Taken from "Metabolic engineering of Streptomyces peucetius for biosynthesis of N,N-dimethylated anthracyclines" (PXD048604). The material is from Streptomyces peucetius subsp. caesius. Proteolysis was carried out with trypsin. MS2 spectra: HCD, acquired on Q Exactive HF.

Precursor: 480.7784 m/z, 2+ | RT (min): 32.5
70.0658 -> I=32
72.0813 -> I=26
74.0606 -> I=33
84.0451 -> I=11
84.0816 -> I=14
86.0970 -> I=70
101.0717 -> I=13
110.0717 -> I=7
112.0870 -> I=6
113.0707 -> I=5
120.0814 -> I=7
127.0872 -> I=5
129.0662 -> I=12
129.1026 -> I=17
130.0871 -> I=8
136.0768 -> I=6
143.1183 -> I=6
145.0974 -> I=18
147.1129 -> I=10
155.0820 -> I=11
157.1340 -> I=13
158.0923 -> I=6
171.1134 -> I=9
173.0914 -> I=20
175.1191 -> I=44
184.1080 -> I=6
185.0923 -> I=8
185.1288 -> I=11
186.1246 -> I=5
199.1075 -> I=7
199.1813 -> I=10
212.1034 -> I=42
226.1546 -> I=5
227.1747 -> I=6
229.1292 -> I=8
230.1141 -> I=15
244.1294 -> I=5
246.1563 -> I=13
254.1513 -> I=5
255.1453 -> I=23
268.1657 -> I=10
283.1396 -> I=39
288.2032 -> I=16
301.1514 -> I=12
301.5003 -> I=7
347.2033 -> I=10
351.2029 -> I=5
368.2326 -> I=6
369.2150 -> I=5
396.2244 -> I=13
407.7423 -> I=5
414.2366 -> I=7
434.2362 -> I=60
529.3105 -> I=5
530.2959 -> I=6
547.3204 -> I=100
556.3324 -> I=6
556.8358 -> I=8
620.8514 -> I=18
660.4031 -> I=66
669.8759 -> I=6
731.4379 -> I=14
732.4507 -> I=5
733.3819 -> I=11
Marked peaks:
| m/z | ion |
|---|---|
| 175.1191 | y1 |
| 246.1563 | y2 |
| 347.2033 | y3 |
| 434.2362 | y4 |
| 547.3204 | y5 |
| 660.4031 | y6 |
| 731.4379 | y7 |
| 129.0662 | b2 |
| 230.1141 | b3 |
| 301.1514 | b4 |
| 414.2366 | b5 |
| 158.0923 | y1-NH3 |
| 229.1292 | y2-NH3 |
| 529.3105 | y5-H2O |
| 530.2959 | y5-NH3 |
| 407.7423 | y8-H2O²⁺ |
| 212.1034 | b3-H2O |
| 283.1396 | b4-H2O |
| 396.2244 | b5-H2O |
| 101.0717 | a2 |
| 145.0974 | int AT-CO |
| 155.0820 | int AT-H2O |
| 157.1340 | int AL-CO |
| 173.0914 | int AT |
| 185.1288 | int AL |
| 199.1813 | int LL-CO |
| 227.1747 | int LL |
| 244.1294 | int ATA |
| 74.0606 | imm(T) |
| 86.0970 | imm(L/I) |
| 112.0870 | imm(R-NH3) |
ID: GATALLSTAR [confident]
Calculated monoisotopic mass: 959.5400 Da | Bond coverage: 8 of 9 | Protein: MoxR family ATPase (OGH68_13705, A0ABY6I616) | Taxon: Streptomyces peucetius | Observed mass: 959.542 Da | Order not shown by the fragments: G1-A2